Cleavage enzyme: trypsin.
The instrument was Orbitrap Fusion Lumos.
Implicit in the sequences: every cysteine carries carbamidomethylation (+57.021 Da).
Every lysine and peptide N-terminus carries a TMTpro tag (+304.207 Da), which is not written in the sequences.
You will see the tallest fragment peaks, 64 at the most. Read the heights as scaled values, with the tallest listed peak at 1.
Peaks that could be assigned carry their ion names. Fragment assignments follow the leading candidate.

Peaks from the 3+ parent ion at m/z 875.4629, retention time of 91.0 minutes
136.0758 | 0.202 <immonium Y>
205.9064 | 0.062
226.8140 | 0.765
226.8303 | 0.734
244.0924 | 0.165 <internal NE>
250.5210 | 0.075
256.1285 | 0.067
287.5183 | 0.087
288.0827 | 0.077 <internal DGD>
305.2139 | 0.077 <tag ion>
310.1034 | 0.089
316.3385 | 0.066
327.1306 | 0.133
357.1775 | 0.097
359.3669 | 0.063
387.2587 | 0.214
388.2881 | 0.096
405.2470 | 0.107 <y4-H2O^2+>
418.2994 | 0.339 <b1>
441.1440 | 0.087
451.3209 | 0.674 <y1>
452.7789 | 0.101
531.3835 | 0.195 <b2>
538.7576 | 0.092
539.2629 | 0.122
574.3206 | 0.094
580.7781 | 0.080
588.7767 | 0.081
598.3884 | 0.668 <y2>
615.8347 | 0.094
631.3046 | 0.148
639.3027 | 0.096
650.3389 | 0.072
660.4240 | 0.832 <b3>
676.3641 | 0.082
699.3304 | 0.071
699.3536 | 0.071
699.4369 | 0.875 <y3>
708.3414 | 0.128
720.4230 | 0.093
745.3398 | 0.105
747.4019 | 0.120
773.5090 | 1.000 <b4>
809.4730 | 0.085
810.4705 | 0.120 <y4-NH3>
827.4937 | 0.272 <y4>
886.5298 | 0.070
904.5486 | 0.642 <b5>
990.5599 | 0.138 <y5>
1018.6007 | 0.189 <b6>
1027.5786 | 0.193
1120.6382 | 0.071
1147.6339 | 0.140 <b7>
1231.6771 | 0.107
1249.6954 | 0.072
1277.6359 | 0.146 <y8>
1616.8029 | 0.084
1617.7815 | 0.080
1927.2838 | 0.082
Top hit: LIQ(deam)LMNETVDGDYQTFK
Confidence in the match: very strong
Could also be: -
Modifications: deamidation on Q3
Molecular formula: C105[13C]14H188N22[15N]4O37S
Calculated mass: 2623.3701 Da
Precursor mass error: -1.2 ppm
Share of listed intensity explained: 57%
Bonds covered: 13 of 16
Observed mass: 2623.367 Da